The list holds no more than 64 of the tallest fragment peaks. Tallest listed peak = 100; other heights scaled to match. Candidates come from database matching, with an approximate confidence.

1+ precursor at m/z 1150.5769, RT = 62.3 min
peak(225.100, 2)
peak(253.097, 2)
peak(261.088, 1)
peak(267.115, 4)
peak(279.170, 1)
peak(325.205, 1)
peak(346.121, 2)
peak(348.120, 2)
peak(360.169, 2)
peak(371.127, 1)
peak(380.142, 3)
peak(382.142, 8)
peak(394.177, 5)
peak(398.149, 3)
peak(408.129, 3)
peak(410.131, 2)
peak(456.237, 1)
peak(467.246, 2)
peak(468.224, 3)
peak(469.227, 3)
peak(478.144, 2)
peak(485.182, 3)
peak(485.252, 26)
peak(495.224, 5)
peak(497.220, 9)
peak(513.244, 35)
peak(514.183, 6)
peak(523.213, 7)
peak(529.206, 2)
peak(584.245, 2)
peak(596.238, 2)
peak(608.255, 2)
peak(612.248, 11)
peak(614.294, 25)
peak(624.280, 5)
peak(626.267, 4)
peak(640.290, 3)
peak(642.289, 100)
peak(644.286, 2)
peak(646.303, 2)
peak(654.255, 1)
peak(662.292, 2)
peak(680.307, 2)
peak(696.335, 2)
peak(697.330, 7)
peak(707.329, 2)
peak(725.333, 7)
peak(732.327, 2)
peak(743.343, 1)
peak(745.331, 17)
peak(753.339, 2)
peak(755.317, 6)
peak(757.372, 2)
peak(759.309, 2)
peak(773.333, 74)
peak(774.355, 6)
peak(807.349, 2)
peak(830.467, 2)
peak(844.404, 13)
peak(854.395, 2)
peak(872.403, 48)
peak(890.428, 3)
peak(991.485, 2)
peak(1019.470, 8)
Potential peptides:
1. FLDHEMVFL (prob. 99%)
Elemental formula: C55H79N11O14S | Precursor error: +14.6 ppm | Share of listed intensity explained: 78% | Bond coverage: 6 of 8 | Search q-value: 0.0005 | Source protein: Mediator of RNA polymerase II transcription subunit 18 (MED18, Q9BUE0) | Measured neutral mass: 1149.570 Da | Order taken from the database: F1-L2, D3-H4
What each peak is: b5+ 642.289, b6+ 773.333, b7+ 872.403, b4+ 513.244, a4+ 485.252, a5+ 614.294, a6+ 745.331, a7+ 844.404, internal-HEMV 497.220, internal-DHE 382.142, b8+ 1019.470, b6-H2O+ 755.317, internal-LDHE 495.224, b5-H2O+ 624.280, internal-HE 267.115, y7+ 890.428, internal-HEM-H2O 380.142, internal-HEM 398.149, b7-H2O+ 854.395, internal-DH 253.097, internal-DH-CO 225.100, a8+ 991.485, y6-H2O+ 757.372, internal-EM 261.088, y2+ 279.170

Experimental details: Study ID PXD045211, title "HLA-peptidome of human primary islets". Material from Homo sapiens was analysed. Was there a digestion step? No, the peptides were measured without protease treatment. Which instrument? timsTOF SCP.